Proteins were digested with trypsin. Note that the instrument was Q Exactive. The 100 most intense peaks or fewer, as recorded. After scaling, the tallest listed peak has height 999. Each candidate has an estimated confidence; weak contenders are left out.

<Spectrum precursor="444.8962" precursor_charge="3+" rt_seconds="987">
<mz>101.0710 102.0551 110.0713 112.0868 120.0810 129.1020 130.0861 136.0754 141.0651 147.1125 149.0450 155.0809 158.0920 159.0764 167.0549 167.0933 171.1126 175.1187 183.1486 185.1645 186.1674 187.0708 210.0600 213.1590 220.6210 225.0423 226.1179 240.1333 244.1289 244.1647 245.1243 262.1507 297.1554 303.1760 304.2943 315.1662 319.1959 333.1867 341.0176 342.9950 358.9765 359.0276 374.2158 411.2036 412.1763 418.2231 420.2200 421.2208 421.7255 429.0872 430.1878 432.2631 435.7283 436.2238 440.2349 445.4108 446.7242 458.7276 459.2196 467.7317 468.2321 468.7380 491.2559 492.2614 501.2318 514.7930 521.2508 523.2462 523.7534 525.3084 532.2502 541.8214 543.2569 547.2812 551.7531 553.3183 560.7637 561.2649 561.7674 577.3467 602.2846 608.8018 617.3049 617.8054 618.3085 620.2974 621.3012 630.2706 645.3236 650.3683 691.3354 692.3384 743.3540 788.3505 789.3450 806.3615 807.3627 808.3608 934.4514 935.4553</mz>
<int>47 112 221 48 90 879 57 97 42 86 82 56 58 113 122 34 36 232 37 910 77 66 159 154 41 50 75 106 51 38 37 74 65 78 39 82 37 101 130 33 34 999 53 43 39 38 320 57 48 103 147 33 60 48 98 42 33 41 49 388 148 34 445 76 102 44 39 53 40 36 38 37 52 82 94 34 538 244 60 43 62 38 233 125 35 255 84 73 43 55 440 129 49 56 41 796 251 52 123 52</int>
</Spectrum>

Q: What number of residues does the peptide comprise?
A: Its length is 13 residues.

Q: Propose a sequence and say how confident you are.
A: VIGEKDAEASASR
Posterior probability: 99%

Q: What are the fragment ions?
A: 102.0551 imm(E), 112.0868 imm(R-NH3), 141.0651 int. AS-H2O, 158.0920 y1-NH3, 159.0764 int. AS, 171.1126 int. IG, 175.1187 y1, 185.1645 a2, 186.1674 a2 M+1, 187.0708 int. GE, 213.1590 b2, 244.1289 int. KD, 245.1243 y2-NH3, 262.1507 y2, 297.1554 int. GEK-H2O, 315.1662 int. GEK, 333.1867 y3, 420.2200 y4, 421.2208 y4 M+1, 458.7276 y9-H2O(2+), 459.2196 y9-NH3(2+), 467.7317 y9(2+), 468.2321 y9(2+) M+1, 468.7380 y9(2+) M+2, 491.2559 y5, 492.2614 y5 M+1, 523.2462 y10-H2O(2+), 532.2502 y10(2+), 551.7531 y11-H2O(2+), 560.7637 y11(2+), 561.2649 y11(2+) M+1, 561.7674 y11(2+) M+2, 602.2846 y6-H2O, 617.3049 y12(2+), 617.8054 y12(2+) M+1, 618.3085 y12(2+) M+2, 620.2974 y6, 621.3012 y6 M+1, 691.3354 y7, 692.3384 y7 M+1, 788.3505 y8-H2O, 806.3615 y8, 807.3627 y8 M+1, 808.3608 y8 M+2, 934.4514 y9, 935.4553 y9 M+1

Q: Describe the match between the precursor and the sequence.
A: Theoretical m/z = 444.8966, thus error = -1.0 ppm.

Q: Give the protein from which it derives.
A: Glycogen debranching enzyme (TGGT1_226910, S7UWU6), residues 131 to 143.

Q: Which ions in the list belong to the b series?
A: b2.

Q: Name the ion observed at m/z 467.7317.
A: The ion y9(2+) gives the peak at m/z 467.7317; it corresponds to the last 9 residues (KDAEASASR), charge 2+.